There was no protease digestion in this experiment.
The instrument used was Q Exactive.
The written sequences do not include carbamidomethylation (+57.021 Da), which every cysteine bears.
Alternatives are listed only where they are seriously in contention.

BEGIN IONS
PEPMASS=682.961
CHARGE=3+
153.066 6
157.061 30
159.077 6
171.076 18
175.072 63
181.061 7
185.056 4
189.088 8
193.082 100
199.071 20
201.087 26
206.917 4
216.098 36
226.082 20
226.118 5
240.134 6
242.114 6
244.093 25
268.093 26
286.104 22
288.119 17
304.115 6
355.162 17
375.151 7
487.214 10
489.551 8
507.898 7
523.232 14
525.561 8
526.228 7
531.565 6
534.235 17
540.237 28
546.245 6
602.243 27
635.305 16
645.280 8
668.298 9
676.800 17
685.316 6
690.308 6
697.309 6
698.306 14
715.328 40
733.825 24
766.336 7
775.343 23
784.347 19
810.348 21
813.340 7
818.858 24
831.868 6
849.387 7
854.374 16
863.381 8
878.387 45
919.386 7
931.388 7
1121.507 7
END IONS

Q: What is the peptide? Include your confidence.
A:
1. NEKDDLYKDSSGNTSAESS, probability 99%

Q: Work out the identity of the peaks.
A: 159.08 -> internal SA; 171.08 -> internal TS-18; 175.07 -> y2-18; 189.09 -> internal TS; 193.08 -> y2; 201.09 -> internal AE; 216.10 -> a2; 226.08 -> b2-18; 244.09 -> b2; 288.12 -> internal SAE; 304.12 -> y3-18; 355.16 -> b3-17; 375.15 -> y4-18; 487.21 -> b4; 602.24 -> b5; 668.30 -> b12-17^2; 676.80 -> b12^2; 697.31 -> b6-18; 698.31 -> b6-17; 715.33 -> b6; 733.83 -> b13^2; 775.34 -> b14-18^2; 784.35 -> b14^2; 818.86 -> b15-18^2; 854.37 -> b16-18^2; 863.38 -> b16^2; 878.39 -> b7; 919.39 -> b17-17^2; 1121.51 -> b9